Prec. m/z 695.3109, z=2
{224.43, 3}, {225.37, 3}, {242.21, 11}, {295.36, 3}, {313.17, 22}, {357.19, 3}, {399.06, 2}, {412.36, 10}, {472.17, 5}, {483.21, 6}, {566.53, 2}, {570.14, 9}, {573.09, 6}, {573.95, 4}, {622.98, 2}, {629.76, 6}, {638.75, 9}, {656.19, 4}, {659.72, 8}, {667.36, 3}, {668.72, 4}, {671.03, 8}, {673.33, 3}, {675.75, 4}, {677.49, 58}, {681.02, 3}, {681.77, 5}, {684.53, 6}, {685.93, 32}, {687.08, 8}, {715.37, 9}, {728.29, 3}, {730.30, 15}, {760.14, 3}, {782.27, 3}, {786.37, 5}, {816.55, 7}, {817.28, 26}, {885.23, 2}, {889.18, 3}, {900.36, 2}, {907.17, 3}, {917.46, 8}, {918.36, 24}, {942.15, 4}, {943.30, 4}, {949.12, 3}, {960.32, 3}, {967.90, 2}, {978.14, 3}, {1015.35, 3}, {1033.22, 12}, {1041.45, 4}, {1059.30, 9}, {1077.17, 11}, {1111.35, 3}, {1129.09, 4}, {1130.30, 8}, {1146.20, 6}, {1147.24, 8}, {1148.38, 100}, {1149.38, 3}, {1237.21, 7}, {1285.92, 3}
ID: LQDDTSC(+57.02)SAVC(+57.02)K(+6.02) [confident, 99%]
Chemical formula: C47[13C]6H90N16O23S2; Monoisotopic mass: 1388.6007 Da; Precursor error: +4.7 ppm; Share of listed intensity explained: 61%; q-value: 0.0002; From protein: Tetraspanin-31 (Tspan31, Q9CQ88); Residues: 140-151; Organism: Mus musculus; Observed mass: 1388.607 Da; Order not fixed by the main ion series: none
Assignments:
| m/z | ion |
|---|---|
| 313.17 | y2+ |
| 412.36 | y3+ |
| 483.21 | y4+ |
| 570.14 | y5+ |
| 730.30 | y6+ |
| 817.28 | y7+ |
| 918.36 | y8+ |
| 1033.22 | y9+ |
| 1148.38 | y10+ |
| 638.75 | y11++ |
| 242.21 | b2+ |
| 357.19 | b3+ |
| 472.17 | b4+ |
| 573.09 | b5+ |
| 907.17 | b8+ |
| 978.14 | b9+ |
| 1077.17 | b10+ |
| 1237.21 | b11+ |
| 900.36 | y8-H2O+ |
| 1015.35 | y9-H2O+ |
| 1130.30 | y10-H2O+ |
| 889.18 | b8-H2O+ |
| 960.32 | b9-H2O+ |
| 1059.30 | b10-H2O+ |
| 685.93 | precursor-H2O++ |
| 1149.38 | y10+ isotope |

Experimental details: In terms of species, the sample is from Mus musculus. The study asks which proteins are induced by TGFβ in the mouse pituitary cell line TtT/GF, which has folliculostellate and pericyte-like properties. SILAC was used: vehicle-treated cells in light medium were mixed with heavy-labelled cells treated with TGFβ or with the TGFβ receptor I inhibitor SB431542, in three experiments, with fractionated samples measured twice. Conditions of this sample: strain: TtT/GF; material: cultured cells; silac mix: vehicle (light) and SB431542 TGFβ receptor I inhibitor (heavy); fraction: fraction 1. Protease used: trypsin. Acquisition instrument: LTQ Orbitrap. The fragment scans are low resolution (about ±0.5 m/z).